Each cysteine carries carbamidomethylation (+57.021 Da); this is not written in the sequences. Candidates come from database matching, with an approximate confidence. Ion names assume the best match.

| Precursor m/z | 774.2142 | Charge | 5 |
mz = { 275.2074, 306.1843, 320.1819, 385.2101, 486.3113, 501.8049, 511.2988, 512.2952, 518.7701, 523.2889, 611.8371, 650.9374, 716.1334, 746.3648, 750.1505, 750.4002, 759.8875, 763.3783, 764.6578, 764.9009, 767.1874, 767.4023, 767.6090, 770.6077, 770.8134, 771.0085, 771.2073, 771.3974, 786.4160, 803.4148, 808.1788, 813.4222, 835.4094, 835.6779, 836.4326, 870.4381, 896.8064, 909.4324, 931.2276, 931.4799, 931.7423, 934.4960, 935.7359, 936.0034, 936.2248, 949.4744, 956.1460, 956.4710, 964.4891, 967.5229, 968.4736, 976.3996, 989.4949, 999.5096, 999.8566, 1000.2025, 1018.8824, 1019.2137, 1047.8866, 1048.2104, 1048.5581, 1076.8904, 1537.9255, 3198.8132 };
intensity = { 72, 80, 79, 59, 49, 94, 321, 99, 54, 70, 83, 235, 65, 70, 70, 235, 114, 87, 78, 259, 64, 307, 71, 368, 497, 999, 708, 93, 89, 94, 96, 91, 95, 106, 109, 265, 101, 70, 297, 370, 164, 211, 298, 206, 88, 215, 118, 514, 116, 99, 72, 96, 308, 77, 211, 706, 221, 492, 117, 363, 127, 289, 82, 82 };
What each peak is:
y2+ 275.2074
y23+++ 967.5229
y24+++ 999.8566
y25+++ 1018.8824
y26+++ 1047.8866
y27+++ 1076.8904
b5+ 511.2988
b6++ 320.1819
b8+ 813.4222
b9+ 870.4381
b25+++ 956.1460
y12-H2O++ 764.9009
b10-H2O+ 949.4744
precursor-H2O^5 770.6077
precursor-NH3^5 770.8134
precursor-NH3^5 iso1 771.0085
precursor-NH3^5 iso2 771.2073
y25+++ iso1 1019.2137
Potential peptides:
* SRGPIQSSGPTIQDYLNRPRPTWEEVKEQLEKK (90%)
Molecular formula: C169H272N50O54 | Mass error: +7.0 ppm | Backbone bonds with an ion: 8 of 32 | Order not fixed by the main ion series: S1-I5, T11-E25, V26-E31

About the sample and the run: Species of origin: Homo sapiens. Conditions of this sample: strain: HEK293T; material: cells. Digestion: trypsin. Precursors were fragmented using HCD.